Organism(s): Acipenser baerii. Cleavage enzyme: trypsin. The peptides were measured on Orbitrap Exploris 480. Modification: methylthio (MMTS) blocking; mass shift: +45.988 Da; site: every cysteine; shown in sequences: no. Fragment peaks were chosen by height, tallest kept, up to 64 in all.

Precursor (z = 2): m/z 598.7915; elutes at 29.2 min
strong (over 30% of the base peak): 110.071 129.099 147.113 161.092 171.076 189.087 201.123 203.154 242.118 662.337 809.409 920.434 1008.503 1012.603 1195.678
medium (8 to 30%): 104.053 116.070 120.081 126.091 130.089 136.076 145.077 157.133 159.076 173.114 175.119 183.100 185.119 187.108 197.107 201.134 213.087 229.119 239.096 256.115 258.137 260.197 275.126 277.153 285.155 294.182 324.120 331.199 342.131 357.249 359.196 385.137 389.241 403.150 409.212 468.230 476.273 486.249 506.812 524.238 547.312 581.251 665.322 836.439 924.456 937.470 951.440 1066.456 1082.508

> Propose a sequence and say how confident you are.
- STAQFDASELK, 99%

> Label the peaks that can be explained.
120.081,immonium F
147.113,y1
161.092,a2
171.076,b2-H2O
189.087,b2
242.118,b3-H2O
260.197,y2
389.241,y3
403.150,int. DASE
476.273,y4
547.312,y5
662.337,y6
809.409,y7
920.434,y8-NH3
937.470,y8
1008.503,y9

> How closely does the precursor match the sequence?
A theoretical m/z of 598.7933 puts the error at -3.0 ppm.

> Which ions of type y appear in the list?
y1, y2, y3, y4, y5, y6, y7, y8 and y9.